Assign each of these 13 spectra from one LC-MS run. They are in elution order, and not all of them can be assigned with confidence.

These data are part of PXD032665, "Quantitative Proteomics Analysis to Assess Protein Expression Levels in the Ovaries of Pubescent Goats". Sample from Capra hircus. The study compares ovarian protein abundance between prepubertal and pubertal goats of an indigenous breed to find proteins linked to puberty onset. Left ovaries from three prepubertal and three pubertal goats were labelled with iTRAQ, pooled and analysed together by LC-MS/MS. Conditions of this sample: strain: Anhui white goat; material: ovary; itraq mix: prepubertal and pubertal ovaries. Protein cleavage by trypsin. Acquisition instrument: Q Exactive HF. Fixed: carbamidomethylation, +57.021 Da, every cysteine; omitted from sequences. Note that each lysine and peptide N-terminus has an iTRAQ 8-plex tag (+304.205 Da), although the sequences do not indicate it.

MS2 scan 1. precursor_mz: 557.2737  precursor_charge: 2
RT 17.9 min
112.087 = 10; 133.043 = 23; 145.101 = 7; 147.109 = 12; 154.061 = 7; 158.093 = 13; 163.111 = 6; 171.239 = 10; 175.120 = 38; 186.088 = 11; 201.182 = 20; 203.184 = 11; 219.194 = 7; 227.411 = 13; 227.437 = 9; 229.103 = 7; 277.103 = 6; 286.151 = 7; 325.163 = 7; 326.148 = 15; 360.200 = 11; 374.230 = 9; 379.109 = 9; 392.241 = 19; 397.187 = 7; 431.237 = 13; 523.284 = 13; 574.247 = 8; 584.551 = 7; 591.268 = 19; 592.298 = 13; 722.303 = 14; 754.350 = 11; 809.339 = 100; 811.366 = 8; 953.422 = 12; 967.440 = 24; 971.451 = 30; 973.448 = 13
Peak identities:
| m/z | ion |
|---|---|
| 175.120 | y1 +R |
| 360.200 | y3 +GQ |
| 431.237 | y4 +A |
| 591.268 | y5 +C |
| 722.303 | y6 +M |
| 392.241 | b1 +S |
| 523.284 | b2 +M |
| 754.350 | b4 +CA |
| 811.366 | b5 +G |
| 158.093 | y1-NH3 |
| 286.151 | y2-NH3 |
| 574.247 | y5-NH3 |
| 112.087 | imm. R-NH3 |
| 133.043 | imm. C(cam) |
Sequences that fit: {"SMCAGQR": "99%"}
Mass error: -4.0 ppm
Neutral mass: 1112.533 Da

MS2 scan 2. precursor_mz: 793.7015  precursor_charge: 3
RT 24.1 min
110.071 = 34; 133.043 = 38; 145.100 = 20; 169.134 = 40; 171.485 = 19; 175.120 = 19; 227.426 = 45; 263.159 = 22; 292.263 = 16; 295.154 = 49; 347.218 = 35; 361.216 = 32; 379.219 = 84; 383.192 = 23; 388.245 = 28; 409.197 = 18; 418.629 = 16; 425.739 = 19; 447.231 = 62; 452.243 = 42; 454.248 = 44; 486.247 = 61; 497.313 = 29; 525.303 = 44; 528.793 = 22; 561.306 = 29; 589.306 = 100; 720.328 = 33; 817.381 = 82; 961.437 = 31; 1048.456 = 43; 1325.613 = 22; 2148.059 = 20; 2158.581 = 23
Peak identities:
| m/z | ion |
|---|---|
| 175.120 | y1 +R |
| 447.231 | y4 +SQG |
| 720.328 | y7 +GTD |
| 817.381 | y8 +P |
| 409.197 | y8++ |
| 961.437 | y10 +GS |
| 1048.456 | y11 +S |
| 452.243 | b1 +M(+15.99) |
| 589.306 | b2 +H |
| 295.154 | b2++ |
| 486.247 | b6++ |
| 561.306 | a2 |
| 383.192 | internal PVEG |
| 110.071 | imm. H |
| 133.043 | imm. C(cam) |
Sequences that fit: {"M(+15.99)HPVEGICSSGSPGTDSQGR": "90%"}
Mass error: -3.0 ppm
Neutral mass: 2378.083 Da

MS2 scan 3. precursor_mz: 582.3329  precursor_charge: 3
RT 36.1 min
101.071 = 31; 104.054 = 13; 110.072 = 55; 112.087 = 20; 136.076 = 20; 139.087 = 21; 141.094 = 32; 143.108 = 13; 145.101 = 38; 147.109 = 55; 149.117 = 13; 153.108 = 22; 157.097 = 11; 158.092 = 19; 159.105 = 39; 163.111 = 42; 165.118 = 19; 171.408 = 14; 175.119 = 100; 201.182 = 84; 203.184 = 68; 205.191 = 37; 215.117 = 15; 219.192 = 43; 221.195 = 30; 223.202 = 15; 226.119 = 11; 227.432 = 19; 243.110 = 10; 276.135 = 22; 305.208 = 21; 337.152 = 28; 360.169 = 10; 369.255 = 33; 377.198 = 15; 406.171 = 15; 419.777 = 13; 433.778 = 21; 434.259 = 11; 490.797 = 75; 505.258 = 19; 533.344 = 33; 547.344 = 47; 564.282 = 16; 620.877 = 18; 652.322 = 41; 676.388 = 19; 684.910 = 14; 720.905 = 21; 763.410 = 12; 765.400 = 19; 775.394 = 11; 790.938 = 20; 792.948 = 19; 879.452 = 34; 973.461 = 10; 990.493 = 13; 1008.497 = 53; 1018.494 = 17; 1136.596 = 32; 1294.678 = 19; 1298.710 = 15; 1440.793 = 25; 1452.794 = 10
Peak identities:
| m/z | ion |
|---|---|
| 175.119 | y1 +R |
| 377.198 | y3 +MA |
| 505.258 | y4 +Q |
| 652.322 | y5 +F |
| 765.400 | y6 +I |
| 879.452 | y7 +N |
| 1008.497 | y8 +E |
| 369.255 | b1++ +K |
| 433.778 | b2++ +E |
| 490.797 | b3++ +N |
| 547.344 | b4++ +I |
| 620.877 | b5++ +F |
| 684.910 | b6++ +Q |
| 158.092 | y1-NH3 |
| 360.169 | y3-NH3 |
| 990.493 | y8-H2O |
| 676.388 | b6-NH3++ |
| 101.071 | imm. Q |
| 104.054 | imm. M |
| 112.087 | imm. R-NH3 |
Sequences that fit: {"KENIFQMAR": "99%"}
Mass error: -8.4 ppm
Neutral mass: 1743.977 Da

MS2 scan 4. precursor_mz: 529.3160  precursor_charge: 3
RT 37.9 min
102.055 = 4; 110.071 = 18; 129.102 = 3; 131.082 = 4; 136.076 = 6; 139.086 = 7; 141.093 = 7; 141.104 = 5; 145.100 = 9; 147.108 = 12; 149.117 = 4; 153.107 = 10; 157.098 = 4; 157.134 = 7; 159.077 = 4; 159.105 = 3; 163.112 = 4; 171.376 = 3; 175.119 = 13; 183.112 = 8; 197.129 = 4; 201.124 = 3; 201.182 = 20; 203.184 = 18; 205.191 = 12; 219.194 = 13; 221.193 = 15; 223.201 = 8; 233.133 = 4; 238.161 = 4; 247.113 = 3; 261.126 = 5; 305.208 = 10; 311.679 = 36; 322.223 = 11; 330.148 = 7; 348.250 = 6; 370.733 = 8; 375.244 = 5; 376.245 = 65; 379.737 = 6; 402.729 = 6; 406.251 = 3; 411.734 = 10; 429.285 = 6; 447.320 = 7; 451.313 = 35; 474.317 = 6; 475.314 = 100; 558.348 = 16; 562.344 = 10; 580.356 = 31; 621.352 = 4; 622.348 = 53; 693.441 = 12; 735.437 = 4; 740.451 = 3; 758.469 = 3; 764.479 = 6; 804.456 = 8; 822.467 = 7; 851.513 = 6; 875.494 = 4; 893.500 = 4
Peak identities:
| m/z | ion |
|---|---|
| 451.313 | y1 +K |
| 580.356 | y2 +E |
| 693.441 | y3 +I |
| 764.479 | y4 +A |
| 851.513 | y5 +S |
| 376.245 | b1 +A |
| 475.314 | b2 +V |
| 622.348 | b3 +M(+15.99) |
| 735.437 | b4 +I |
| 822.467 | b5 +S |
| 893.500 | b6 +A |
| 562.344 | y2-H2O |
| 558.348 | b3-CH4SO |
| 758.469 | b5-CH4SO |
| 804.456 | b5-H2O |
| 875.494 | b6-H2O |
| 348.250 | a1 |
| 447.320 | a2 |
| 131.082 | internal SA-CO |
| 159.077 | internal SA |
| 183.112 | internal IS-H2O |
| 201.124 | internal IS |
| 261.126 | internal M(+15.99)I |
| 102.055 | imm. E |
| 305.208 | tag ion |
Sequences that fit: {"AVM(+15.99)ISAIEK": "99%"}
Mass error: -6.8 ppm
Neutral mass: 1584.926 Da

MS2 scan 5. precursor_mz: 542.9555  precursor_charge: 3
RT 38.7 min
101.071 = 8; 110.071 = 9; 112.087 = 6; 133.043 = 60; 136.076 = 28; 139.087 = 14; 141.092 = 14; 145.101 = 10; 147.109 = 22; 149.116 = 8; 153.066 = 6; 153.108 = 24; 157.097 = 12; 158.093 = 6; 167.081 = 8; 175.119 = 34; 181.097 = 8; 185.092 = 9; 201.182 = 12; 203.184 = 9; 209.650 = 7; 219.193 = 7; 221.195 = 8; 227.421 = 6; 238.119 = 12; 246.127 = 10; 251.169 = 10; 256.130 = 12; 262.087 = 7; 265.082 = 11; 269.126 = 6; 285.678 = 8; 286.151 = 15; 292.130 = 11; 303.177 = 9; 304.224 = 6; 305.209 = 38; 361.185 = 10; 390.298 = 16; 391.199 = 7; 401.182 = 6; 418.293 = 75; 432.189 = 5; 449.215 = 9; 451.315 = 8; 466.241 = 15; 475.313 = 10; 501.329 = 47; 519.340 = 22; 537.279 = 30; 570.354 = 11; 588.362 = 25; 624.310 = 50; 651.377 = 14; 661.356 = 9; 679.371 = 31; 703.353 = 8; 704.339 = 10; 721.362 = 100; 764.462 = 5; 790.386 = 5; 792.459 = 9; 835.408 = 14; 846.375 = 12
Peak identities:
| m/z | ion |
|---|---|
| 175.119 | y1 +R |
| 303.177 | y2 +Q |
| 466.241 | y3 +Y |
| 537.279 | y4 +A |
| 624.310 | y5 +S |
| 721.362 | y6 +P |
| 361.185 | y6++ |
| 835.408 | y7 +N |
| 418.293 | b1 +I |
| 519.340 | b2 +T |
| 679.371 | b3 +C |
| 792.459 | b4 +L |
| 158.093 | y1-NH3 |
| 286.151 | y2-NH3 |
| 449.215 | y3-NH3 |
| 703.353 | y6-H2O |
| 704.339 | y6-NH3 |
| 501.329 | b2-H2O |
| 390.298 | a1 |
| 651.377 | a3 |
| 764.462 | a4 |
| 157.097 | internal PS-CO |
| 167.081 | internal PS-H2O |
| 185.092 | internal PS |
| 238.119 | internal PSA-H2O |
| 256.130 | internal PSA |
| 262.087 | internal TC |
| 292.130 | internal YQ |
| 101.071 | imm. Q |
| 112.087 | imm. R-NH3 |
| 133.043 | imm. C(cam) |
| 136.076 | imm. Y |
Sequences that fit: {"ITCLNPSAYQR": "99%"}
Mass error: -3.4 ppm
Neutral mass: 1625.845 Da

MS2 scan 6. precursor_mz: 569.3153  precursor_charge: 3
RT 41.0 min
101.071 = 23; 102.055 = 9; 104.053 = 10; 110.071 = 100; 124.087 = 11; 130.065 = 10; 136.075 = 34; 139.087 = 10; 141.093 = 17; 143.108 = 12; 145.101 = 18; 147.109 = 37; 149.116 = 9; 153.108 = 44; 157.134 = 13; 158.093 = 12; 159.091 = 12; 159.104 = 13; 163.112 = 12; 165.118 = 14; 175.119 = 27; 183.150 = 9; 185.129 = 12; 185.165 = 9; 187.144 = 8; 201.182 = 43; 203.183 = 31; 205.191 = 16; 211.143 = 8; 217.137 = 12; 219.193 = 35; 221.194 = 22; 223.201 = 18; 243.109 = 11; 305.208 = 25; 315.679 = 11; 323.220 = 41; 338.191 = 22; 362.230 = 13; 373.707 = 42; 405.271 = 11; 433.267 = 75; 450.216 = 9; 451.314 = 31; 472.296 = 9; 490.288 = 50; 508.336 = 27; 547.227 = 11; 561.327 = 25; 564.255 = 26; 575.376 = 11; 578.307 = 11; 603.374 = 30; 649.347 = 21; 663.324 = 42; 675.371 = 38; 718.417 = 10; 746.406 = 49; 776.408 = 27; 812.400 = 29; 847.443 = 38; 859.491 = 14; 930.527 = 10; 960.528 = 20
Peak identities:
| m/z | ion |
|---|---|
| 175.119 | y1 +R |
| 450.216 | y4 +SGM |
| 564.255 | y5 +N |
| 663.324 | y6 +V |
| 776.408 | y7 +I |
| 847.443 | y8 +A |
| 960.528 | y9 +L |
| 433.267 | b1 +Q |
| 561.327 | b2 +Q |
| 675.371 | b3 +N |
| 746.406 | b4 +A |
| 859.491 | b5 +L |
| 930.527 | b6 +A |
| 158.093 | y1-NH3 |
| 547.227 | y5-NH3 |
| 405.271 | a1 |
| 718.417 | a4 |
| 101.071 | imm. Q |
| 104.053 | imm. M |
Sequences that fit: {"QQNALAIVNSGMR": "99%"}
Mass error: -0.4 ppm
Neutral mass: 1704.924 Da

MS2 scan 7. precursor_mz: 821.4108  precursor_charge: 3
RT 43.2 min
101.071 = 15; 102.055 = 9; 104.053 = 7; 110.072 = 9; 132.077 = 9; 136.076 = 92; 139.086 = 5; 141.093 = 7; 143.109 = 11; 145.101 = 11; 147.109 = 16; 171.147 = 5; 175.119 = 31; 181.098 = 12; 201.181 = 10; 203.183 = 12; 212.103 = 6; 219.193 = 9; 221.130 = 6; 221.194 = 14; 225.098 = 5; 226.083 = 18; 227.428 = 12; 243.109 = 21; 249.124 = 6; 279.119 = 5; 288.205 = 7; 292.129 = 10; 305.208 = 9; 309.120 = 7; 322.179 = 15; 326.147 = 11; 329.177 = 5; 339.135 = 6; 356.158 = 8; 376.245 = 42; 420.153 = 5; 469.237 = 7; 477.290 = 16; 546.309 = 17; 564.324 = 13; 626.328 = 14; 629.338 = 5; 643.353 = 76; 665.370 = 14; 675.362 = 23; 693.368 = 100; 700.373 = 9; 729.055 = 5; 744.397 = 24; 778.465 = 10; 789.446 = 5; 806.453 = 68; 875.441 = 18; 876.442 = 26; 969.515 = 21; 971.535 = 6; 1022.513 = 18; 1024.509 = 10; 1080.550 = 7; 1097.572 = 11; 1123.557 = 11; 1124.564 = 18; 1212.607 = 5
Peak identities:
| m/z | ion |
|---|---|
| 175.119 | y1 +R |
| 288.205 | y2 +L |
| 546.309 | y5 +GSN |
| 643.353 | y6 +P |
| 322.179 | y6++ |
| 744.397 | y7 +T |
| 875.441 | y8 +M |
| 1022.513 | y9 +F |
| 1123.557 | y10 +T |
| 376.245 | b1 +A |
| 477.290 | b2 +T |
| 564.324 | b3 +S |
| 693.368 | b4 +E |
| 806.453 | b5 +I |
| 969.515 | b6 +Y |
| 1097.572 | b7 +Q |
| 626.328 | y6-NH3 |
| 876.442 | y15-H2O++ |
| 675.362 | b4-H2O |
| 1080.550 | b7-NH3 |
| 665.370 | a4 |
| 221.130 | internal TF-CO |
| 243.109 | internal QN |
| 249.124 | internal TF |
| 292.129 | internal YQ |
| 356.158 | internal PGSN |
| 469.237 | internal PGSNL |
| 101.071 | imm. Q |
| 102.055 | imm. E |
| 104.053 | imm. M |
| 136.076 | imm. Y |
Sequences that fit: {"ATSEIYQNQTFMTPGSNLR": "99%"}
Mass error: -4.4 ppm
Neutral mass: 2461.211 Da

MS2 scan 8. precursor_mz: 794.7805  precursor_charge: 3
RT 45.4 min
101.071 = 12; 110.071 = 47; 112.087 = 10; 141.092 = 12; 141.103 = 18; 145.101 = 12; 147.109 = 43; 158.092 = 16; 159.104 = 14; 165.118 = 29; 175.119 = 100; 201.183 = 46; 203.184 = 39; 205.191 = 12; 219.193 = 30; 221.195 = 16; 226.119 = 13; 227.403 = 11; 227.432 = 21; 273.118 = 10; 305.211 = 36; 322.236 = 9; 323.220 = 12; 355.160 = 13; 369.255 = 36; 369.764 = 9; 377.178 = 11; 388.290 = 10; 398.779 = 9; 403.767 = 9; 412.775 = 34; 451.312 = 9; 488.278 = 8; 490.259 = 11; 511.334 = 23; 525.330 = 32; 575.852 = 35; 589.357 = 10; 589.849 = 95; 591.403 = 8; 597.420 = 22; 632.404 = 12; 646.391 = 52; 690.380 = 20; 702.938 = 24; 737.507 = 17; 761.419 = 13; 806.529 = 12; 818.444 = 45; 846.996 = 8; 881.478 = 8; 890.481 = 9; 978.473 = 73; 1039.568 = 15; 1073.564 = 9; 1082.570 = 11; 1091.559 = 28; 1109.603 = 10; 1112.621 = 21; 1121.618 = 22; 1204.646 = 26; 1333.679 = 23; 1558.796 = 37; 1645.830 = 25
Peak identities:
| m/z | ion |
|---|---|
| 175.119 | y1 +R |
| 377.178 | y3 +SD |
| 490.259 | y4 +I |
| 690.380 | y6 +SL |
| 761.419 | y7 +A |
| 818.444 | y8 +G |
| 978.473 | y9 +C |
| 1091.559 | y10 +L |
| 1204.646 | y11 +L |
| 1333.679 | y12 +E |
| 1558.796 | y14 +PQ |
| 1645.830 | y15 +S |
| 737.507 | b1 +K |
| 369.255 | b1++ |
| 412.775 | b2++ +S |
| 525.330 | b4++ +PQ |
| 589.849 | b5++ +E |
| 646.391 | b6++ +L |
| 702.938 | b7++ +L |
| 846.996 | b10++ +CGA |
| 890.481 | b11++ +S |
| 158.092 | y1-NH3 |
| 273.118 | y2-NH3 |
| 806.529 | b2-H2O |
| 403.767 | b2-H2O++ |
| 881.478 | b11-H2O++ |
| 226.119 | internal PQ |
| 355.160 | internal PQE |
| 101.071 | imm. Q |
| 112.087 | imm. R-NH3 |
| 305.211 | tag ion |
Sequences that fit: {"KSPQELLCGASLISDR": "50%", "KSPQELLCGASLLSDR": "50%"}
Neutral mass: 2381.320 Da

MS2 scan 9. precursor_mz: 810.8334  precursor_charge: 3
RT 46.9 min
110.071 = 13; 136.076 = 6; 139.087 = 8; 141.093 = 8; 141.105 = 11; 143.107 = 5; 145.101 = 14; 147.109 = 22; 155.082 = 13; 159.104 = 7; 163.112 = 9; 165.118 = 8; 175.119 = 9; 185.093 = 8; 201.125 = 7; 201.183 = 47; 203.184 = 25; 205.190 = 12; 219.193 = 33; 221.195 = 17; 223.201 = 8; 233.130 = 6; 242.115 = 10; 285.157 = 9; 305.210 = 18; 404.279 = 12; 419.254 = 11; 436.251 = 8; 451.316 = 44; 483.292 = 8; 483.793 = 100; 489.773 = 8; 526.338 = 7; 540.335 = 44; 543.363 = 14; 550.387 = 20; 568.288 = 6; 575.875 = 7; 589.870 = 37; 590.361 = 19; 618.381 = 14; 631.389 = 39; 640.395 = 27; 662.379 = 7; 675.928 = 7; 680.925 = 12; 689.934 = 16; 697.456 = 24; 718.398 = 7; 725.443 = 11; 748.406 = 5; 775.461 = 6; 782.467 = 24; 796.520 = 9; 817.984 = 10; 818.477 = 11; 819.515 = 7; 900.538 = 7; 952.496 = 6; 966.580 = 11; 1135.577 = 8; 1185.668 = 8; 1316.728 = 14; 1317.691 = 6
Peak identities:
| m/z | ion |
|---|---|
| 451.316 | y1 +K |
| 550.387 | y2 +V |
| 697.456 | y3 +F |
| 796.520 | y4 +V |
| 419.254 | b1 +N |
| 966.580 | b3 +KD |
| 483.793 | b3++ |
| 540.335 | b4++ +I |
| 589.870 | b5++ +V |
| 640.395 | b6++ +T |
| 689.934 | b7++ +V |
| 725.443 | b8++ +A |
| 782.467 | b9++ +N |
| 817.984 | b10++ +A |
| 631.389 | b6-H2O++ |
| 680.925 | b7-H2O++ |
| 201.125 | internal VT |
| 285.157 | internal VAN |
| 305.210 | tag ion |
Sequences that fit: {"NKDIVTVANAVFVK": "99%"}
Mass error: +0.4 ppm
Neutral mass: 2429.478 Da

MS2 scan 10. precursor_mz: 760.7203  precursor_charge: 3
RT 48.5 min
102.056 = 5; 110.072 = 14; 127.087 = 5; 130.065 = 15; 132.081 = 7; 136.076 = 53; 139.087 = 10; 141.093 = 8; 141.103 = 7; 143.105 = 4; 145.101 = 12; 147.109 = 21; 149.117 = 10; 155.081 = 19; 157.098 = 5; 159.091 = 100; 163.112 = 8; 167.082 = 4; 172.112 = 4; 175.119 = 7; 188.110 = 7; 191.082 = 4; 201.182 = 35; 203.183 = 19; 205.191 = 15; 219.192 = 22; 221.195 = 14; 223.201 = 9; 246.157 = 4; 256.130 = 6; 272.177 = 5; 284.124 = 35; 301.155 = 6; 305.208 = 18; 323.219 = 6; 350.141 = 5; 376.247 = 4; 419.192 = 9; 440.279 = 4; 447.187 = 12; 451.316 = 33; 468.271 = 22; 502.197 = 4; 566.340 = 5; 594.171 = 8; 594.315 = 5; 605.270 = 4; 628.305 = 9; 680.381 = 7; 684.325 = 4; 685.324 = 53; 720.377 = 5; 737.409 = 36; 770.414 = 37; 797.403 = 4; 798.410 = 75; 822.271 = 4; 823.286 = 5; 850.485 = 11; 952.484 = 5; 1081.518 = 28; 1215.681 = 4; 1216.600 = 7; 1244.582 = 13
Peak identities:
| m/z | ion |
|---|---|
| 451.316 | y1 +K |
| 566.340 | y2 +D |
| 680.381 | y3 +N |
| 737.409 | y4 +G |
| 850.485 | y5 +L |
| 468.271 | b1 +Y |
| 628.305 | b2 +C |
| 685.324 | b3 +G |
| 798.410 | b4 +I |
| 952.484 | b6 +PG |
| 1081.518 | b7 +E |
| 1244.582 | b8 +Y |
| 720.377 | y4-NH3 |
| 440.279 | a1 |
| 770.414 | a4 |
| 127.087 | internal PG-CO |
| 155.081 | internal PG |
| 284.124 | internal PGE |
| 447.187 | internal PGEY |
| 102.056 | imm. E |
| 136.076 | imm. Y |
| 159.091 | imm. W |
| 305.208 | tag ion |
Sequences that fit: {"YCGIPGEYWLGNDK": "99%"}
Mass error: -5.1 ppm
Neutral mass: 2279.139 Da

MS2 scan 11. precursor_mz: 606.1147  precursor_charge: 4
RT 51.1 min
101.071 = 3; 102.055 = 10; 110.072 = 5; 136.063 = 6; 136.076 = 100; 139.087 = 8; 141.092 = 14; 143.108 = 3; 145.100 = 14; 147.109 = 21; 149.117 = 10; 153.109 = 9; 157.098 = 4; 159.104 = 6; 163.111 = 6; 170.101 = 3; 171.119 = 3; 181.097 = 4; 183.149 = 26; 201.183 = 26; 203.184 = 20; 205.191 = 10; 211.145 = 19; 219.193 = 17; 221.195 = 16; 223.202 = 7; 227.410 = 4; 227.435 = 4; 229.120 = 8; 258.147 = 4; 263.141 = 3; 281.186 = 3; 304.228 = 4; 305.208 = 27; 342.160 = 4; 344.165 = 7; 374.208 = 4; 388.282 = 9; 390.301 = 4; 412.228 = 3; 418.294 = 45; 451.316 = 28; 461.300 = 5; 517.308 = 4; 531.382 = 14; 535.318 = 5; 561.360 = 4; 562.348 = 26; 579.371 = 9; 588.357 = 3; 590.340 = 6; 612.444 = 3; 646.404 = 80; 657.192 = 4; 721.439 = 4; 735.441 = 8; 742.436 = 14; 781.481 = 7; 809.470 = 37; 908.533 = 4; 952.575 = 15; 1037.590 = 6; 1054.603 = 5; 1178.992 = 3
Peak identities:
| m/z | ion |
|---|---|
| 451.316 | y1 +K |
| 579.371 | y2 +Q |
| 742.436 | y3 +Y |
| 952.575 | y5 +PL |
| 418.294 | b1 +L |
| 531.382 | b2 +L |
| 646.404 | b3 +D |
| 809.470 | b4 +Y |
| 908.533 | b5 +V |
| 1037.590 | b6 +E |
| 735.441 | b7++ +K |
| 561.360 | y2-H2O |
| 562.348 | y2-NH3 |
| 390.301 | a1 |
| 183.149 | internal PL-CO |
| 211.145 | internal PL |
| 374.208 | internal PLY |
| 101.071 | imm. Q |
| 102.055 | imm. E |
| 136.076 | imm. Y |
Sequences that fit: {"LLDYVEKPLYQK": "99%"}
Mass error: -6.2 ppm
Neutral mass: 2420.430 Da

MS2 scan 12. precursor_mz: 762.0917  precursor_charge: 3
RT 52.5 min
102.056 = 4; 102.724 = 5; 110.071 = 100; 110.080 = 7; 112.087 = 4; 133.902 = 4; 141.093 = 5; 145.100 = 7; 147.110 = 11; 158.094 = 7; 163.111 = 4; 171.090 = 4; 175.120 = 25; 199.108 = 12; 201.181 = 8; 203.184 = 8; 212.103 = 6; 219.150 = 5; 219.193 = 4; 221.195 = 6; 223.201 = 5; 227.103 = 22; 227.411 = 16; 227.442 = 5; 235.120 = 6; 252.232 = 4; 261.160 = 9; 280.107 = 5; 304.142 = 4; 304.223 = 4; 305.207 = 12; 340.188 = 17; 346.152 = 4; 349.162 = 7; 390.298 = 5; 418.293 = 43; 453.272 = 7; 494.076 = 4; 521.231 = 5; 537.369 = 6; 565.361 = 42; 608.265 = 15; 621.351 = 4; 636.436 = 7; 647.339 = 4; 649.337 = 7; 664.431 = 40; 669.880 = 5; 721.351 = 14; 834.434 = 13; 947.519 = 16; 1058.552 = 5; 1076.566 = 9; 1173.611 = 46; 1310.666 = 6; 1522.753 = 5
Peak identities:
| m/z | ion |
|---|---|
| 175.120 | y1 +R |
| 521.231 | y5 |
| 608.265 | y6 +S |
| 721.351 | y7 +L |
| 834.434 | y8 +L |
| 947.519 | y9 +L |
| 1076.566 | y10 +E |
| 1173.611 | y11 +P |
| 1310.666 | y12 +H |
| 418.293 | b1 +I |
| 565.361 | b2 +F |
| 664.431 | b3 +V |
| 158.094 | y1-NH3 |
| 1058.552 | y10-H2O |
| 390.298 | a1 |
| 537.369 | a2 |
| 636.436 | a3 |
| 199.108 | internal PE-CO |
| 212.103 | internal PN |
| 227.103 | internal PE |
| 235.120 | internal HP |
| 340.188 | internal PEL |
| 349.162 | internal PNH |
| 453.272 | internal PELL |
| 102.056 | imm. E |
| 110.071 | imm. H |
| 112.087 | imm. R-NH3 |
Sequences that fit: {"IFVVPNHPELLLSSSGDR": "99%"}
Mass error: +0.1 ppm
Neutral mass: 2283.253 Da

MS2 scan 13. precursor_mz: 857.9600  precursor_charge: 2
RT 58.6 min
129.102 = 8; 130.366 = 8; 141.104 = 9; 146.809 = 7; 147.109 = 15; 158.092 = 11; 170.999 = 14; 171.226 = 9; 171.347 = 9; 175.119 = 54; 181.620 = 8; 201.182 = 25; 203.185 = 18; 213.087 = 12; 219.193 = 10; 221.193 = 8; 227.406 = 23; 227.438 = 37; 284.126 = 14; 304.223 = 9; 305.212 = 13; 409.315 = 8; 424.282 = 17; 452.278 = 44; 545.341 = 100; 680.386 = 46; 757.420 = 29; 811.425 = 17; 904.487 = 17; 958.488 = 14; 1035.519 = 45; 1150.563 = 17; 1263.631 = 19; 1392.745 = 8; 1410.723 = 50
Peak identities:
| m/z | ion |
|---|---|
| 175.119 | y1 +R |
| 545.341 | y5 |
| 757.420 | y7 +PD |
| 904.487 | y8 +F |
| 1035.519 | y9 +M |
| 1150.563 | y10 +D |
| 1263.631 | y11 +L |
| 452.278 | b1 +F |
| 680.386 | b3 +LD |
| 811.425 | b4 +M |
| 958.488 | b5 +F |
| 158.092 | y1-NH3 |
| 424.282 | a1 |
| 213.087 | internal PD |
| 305.212 | tag ion |
Sequences that fit: {"FLDMFPDASLVR": "99%"}
Mass error: -0.7 ppm
Neutral mass: 1713.905 Da